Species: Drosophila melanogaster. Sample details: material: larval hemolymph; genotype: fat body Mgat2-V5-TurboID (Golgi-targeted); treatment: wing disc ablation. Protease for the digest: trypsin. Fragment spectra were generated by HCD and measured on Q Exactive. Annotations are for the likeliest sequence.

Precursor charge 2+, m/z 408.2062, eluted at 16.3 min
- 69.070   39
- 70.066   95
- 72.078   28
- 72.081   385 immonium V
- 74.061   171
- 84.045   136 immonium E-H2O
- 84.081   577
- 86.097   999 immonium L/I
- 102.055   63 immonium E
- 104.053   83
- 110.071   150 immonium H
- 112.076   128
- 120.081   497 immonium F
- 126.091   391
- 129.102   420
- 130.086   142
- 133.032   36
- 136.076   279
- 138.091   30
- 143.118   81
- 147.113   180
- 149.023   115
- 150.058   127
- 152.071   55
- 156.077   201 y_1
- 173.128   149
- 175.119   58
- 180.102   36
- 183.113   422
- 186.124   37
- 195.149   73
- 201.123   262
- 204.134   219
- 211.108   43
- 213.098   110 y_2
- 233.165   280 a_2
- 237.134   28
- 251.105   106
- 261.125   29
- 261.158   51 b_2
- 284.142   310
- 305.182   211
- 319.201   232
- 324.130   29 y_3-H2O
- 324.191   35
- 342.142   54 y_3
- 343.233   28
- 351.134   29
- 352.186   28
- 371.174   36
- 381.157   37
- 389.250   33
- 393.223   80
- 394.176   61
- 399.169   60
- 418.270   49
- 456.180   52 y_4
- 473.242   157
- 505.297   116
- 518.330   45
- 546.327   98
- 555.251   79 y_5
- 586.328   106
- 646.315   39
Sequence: FIVNEGH
Estimated confidence: leaning